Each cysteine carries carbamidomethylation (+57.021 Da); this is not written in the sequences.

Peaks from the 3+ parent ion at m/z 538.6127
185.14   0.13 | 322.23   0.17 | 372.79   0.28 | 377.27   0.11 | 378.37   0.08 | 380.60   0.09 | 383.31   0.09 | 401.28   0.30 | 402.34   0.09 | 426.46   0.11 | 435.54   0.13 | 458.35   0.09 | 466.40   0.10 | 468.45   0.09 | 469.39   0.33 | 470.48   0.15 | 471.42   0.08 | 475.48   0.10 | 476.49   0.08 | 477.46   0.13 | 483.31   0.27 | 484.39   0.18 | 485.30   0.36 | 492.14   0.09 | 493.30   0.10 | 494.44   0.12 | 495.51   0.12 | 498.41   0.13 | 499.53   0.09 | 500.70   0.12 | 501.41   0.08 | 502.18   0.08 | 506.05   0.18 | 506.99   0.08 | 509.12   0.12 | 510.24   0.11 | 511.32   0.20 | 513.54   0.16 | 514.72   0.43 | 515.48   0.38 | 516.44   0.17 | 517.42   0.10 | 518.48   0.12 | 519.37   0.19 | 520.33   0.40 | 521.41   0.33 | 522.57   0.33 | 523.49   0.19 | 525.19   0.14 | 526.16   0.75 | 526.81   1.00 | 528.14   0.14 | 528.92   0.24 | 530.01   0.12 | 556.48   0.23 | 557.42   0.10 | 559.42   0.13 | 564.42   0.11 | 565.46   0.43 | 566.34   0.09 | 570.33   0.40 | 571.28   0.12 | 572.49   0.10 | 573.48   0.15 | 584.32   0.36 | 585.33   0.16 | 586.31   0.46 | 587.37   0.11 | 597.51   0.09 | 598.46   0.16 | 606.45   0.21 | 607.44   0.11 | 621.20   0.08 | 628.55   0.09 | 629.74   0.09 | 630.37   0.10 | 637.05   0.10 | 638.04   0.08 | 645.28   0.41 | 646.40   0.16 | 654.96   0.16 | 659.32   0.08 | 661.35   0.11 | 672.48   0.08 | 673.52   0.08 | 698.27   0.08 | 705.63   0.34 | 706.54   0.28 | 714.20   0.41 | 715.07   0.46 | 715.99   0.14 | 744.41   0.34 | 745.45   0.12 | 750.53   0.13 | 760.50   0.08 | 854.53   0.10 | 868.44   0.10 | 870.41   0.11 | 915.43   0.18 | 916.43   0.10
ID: unassigned
Measured neutral mass: 1612.816 Da

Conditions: The peptides result from digestion with trypsin. Analysis was carried out on LTQ Orbitrap Velos. The fragment scans are low resolution (about ±0.5 m/z).